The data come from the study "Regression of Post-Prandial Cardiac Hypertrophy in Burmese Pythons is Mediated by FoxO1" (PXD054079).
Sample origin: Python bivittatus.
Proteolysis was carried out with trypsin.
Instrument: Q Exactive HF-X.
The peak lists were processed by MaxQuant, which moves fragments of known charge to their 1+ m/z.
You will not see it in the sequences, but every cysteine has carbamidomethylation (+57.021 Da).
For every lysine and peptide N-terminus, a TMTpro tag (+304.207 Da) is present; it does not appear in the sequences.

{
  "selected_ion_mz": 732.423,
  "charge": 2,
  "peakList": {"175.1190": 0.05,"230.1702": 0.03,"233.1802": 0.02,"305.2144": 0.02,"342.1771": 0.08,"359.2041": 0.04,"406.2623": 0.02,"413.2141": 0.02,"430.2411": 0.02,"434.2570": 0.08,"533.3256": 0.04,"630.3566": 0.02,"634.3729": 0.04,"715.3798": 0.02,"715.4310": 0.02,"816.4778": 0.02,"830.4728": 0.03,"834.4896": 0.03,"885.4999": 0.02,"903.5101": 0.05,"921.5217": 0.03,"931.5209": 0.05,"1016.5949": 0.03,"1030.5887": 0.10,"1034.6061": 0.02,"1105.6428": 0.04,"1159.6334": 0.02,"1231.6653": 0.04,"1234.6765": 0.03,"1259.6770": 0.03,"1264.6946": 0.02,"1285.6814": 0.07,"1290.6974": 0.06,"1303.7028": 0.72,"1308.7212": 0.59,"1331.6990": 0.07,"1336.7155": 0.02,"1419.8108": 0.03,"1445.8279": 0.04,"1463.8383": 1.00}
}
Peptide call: EVTVTSLAPSR (confident)
Modified residues: only the fixed ones
Chemical formula: C57[13C]7H111N15[15N]2O21
Monoisotopic mass: 1462.8316 Da
Matched intensity: 50%
Bond coverage: 8 of 10
Taxon: Python bivittatus
Observed mass: 1462.831 Da
Residues the ladder does not order: V4-T5, P9-S10
Peak labels: 175.1190 (y1), 305.2144 (cleaved tag), 342.1771 (y3-NH3), 359.2041 (y3), 406.2623 (a1), 413.2141 (y4-NH3), 430.2411 (y4), 434.2570 (b1), 533.3256 (b2), 630.3566 (y6), 634.3729 (b3), 715.4310 (b4-H2O), 816.4778 (b5-H2O), 830.4728 (y8), 834.4896 (b5), 903.5101 (b6-H2O), 921.5217 (b6), 931.5209 (y9), 1016.5949 (b7-H2O), 1030.5887 (y10), 1034.6061 (b7), 1105.6428 (b8), 1463.8383 (precursor)